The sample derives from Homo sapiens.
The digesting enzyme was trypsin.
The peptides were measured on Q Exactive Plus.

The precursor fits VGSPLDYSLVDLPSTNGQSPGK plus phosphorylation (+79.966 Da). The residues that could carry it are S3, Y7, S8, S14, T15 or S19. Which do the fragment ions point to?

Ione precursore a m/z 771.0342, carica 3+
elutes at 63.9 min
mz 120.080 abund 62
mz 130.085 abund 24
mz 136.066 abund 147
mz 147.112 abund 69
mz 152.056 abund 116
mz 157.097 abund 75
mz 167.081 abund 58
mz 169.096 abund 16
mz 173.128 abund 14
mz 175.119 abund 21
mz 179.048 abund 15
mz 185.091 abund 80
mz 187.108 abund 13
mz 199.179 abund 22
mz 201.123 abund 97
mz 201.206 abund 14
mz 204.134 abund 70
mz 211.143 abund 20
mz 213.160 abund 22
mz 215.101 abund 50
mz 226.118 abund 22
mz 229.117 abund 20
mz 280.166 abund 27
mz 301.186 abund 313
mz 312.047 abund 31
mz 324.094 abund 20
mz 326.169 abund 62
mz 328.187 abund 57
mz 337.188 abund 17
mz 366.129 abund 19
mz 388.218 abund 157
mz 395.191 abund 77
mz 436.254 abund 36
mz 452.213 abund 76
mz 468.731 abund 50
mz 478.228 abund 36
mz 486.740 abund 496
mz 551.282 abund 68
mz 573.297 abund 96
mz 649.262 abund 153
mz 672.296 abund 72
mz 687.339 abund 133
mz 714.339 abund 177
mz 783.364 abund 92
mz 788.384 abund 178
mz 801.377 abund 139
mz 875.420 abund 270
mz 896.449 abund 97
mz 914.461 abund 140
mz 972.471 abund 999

VGS(ph)PLDYSLVDLPSTNGQSPGK, modified at S3. Judged by b3 at 324.094 and b6 at 649.262, the fit is to S3 and not to Y7. A fit to b3 at 324.094 and b6 at 649.262 is obtained with S3 and not with S8. ion(s): y10++ at 486.740, y9 at 875.420 and y10 at 972.471 | fits: S3 | does not fit: S14.

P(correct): 99%
Matched peaks:
- y1-NH3, 130.085
- y1, 147.112
- b2, 157.097
- PS-H2O internal, 167.081
- SL-CO internal, 173.128
- PS internal, 185.091
- y2-NH3, 187.108
- SL internal, 201.123
- y2, 204.134
- PL internal, 211.143
- LV internal, 213.160
- VD internal, 215.101
- b3-H3PO4, 226.118
- LD internal, 229.117
- y3, 301.186
- b3, 324.094
- PLD internal, 326.169
- LVD internal, 328.187
- DYS internal, 366.129
- y4, 388.218
- b5-H3PO4, 436.254
- y10-NH3++, 478.228
- y10++, 486.740
- b6-H3PO4, 551.282
- y6, 573.297
- b6, 649.262
- y7, 687.339
- b7-H3PO4, 714.339
- y8, 788.384
- b8-H3PO4, 801.377
- y9, 875.420
- b9-H3PO4, 914.461
- y10, 972.471